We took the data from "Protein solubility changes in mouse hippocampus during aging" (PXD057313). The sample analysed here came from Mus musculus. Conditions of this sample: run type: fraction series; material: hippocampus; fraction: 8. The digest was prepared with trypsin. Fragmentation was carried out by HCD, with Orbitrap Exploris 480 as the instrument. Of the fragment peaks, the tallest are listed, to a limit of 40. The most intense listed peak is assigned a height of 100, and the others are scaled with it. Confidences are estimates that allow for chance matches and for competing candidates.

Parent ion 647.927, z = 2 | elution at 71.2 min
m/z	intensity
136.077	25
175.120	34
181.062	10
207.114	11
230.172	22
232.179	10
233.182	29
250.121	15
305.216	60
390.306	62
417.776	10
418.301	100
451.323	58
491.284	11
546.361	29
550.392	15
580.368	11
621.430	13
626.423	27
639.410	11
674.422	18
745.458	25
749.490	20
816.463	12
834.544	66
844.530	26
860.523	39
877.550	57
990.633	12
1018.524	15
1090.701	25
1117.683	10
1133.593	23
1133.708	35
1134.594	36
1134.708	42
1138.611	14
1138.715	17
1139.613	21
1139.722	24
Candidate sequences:
  (tmtpro)-LQGAAVK(tmtpro) (0.99)
Matched intensity: 48%; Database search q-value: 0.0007; Source protein: Proline/serine-rich coiled-coil protein 1 (Psrc1, Q9D0P7); Observed mass: 1293.839 Da
Fragment ions: 305.216 [cleaved tag]; 390.306 [a1]; 418.301 [b1]; 451.323 [y1]; 546.361 [b2]; 550.392 [y2]; 621.430 [y3]; 639.410 [parent-NH3++]; 674.422 [b4]; 745.458 [b5]; 749.490 [y5]; 844.530 [b6]; 860.523 [y6-NH3]; 877.550 [y6]